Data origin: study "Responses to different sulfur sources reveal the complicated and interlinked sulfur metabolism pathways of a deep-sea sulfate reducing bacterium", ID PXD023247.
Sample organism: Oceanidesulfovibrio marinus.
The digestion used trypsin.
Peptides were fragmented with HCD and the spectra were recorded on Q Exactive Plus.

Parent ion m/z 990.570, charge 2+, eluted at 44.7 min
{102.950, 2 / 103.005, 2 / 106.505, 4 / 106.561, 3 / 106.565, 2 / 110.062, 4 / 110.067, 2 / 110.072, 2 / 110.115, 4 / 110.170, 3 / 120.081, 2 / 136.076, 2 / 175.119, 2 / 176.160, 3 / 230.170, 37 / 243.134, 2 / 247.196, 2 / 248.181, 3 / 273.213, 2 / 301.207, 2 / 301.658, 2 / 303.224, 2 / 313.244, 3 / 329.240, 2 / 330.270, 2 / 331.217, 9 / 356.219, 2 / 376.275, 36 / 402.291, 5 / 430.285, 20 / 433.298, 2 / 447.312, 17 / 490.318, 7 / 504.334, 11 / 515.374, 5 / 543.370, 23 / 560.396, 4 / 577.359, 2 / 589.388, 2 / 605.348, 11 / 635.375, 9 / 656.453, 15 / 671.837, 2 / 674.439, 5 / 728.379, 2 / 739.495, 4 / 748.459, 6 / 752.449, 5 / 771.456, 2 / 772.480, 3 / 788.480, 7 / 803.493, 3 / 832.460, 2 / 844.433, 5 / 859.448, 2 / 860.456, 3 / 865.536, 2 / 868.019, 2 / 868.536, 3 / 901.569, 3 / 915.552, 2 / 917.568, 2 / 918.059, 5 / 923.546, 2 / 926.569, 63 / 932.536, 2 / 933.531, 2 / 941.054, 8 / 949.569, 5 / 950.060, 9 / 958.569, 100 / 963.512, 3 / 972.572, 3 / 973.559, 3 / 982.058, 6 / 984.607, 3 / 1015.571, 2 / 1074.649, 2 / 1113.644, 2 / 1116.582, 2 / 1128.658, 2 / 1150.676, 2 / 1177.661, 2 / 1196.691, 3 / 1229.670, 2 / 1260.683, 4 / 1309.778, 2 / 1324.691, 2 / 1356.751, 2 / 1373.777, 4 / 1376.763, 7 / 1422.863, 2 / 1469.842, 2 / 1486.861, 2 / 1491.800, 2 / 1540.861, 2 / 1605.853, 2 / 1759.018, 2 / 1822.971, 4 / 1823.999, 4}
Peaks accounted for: y1 = 376.275 | y2 = 447.312 | y3 = 560.396 | y4 = 674.439 | y5 = 788.480 | y6 = 901.569 | y9 = 1324.691 | b1 = 331.217 | b2 = 430.285 | b3 = 543.370 | b4 = 656.453 | b5 = 803.493 | b6 = 932.536 | y5-NH3 = 771.456 | y7-CH4SO = 984.607 | y8-CH4SO = 1113.644 | y9-CH4SO = 1260.683 | b5-CH4SO = 739.495 | b6-CH4SO = 868.536 | b7-CH4SO = 1015.571 | b8-CH4SO = 1128.658 | b12-CH4SO = 1540.861 | a1 = 303.224 | a2 = 402.291 | a3 = 515.374 | prec-CH4SO²⁺ = 958.569 | prec-NH3²⁺ = 982.058 | whole tag = 230.170 | b6+i = 933.531
Hits:
  [TMT6plex]-TVILM[Oxidation]EM[Oxidation]INNIAK[TMT6plex]: very strong
PTMs: a TMT 6/10/11-plex tag on the N-terminus, oxidation on M5, oxidation on M7 and a TMT 6/10/11-plex tag on K13
Monoisotopic mass: 1979.1201 Da
Share of listed intensity explained: 53%
Cleavages seen: 12 of 12
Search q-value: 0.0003
Protein: ATP synthase subunit beta (atpD, A0A6P1ZNR4)
Taxon: Oceanidesulfovibrio marinus
Measured neutral mass: 1979.125 Da
Order taken from the database: none